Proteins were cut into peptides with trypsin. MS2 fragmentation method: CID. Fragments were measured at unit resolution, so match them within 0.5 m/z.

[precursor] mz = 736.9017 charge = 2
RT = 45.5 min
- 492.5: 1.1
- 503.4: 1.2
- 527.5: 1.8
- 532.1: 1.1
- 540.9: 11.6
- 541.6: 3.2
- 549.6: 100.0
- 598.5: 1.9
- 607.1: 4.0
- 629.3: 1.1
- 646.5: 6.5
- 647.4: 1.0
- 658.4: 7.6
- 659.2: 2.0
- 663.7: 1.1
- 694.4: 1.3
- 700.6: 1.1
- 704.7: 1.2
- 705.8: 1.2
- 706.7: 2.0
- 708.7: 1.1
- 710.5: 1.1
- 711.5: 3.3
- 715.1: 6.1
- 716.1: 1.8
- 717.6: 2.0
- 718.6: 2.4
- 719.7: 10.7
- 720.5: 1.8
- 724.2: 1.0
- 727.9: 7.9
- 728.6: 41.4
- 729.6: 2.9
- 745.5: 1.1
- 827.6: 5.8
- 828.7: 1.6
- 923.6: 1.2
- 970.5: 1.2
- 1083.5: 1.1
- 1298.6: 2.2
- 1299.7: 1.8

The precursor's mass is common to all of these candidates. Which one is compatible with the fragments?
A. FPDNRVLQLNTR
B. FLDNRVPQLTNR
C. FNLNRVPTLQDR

The answer is B.

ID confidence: 0.99
Peak identities: 549.6 = y9^2+, 607.1 = y10^2+, 646.5 = b5, 647.4 = b5 M+1, 711.5 = y6-NH3, 727.9 = precursor-H2O^2+, 827.6 = y7, 828.7 = y7 M+1, 1298.6 = b11, 1299.7 = b11 M+1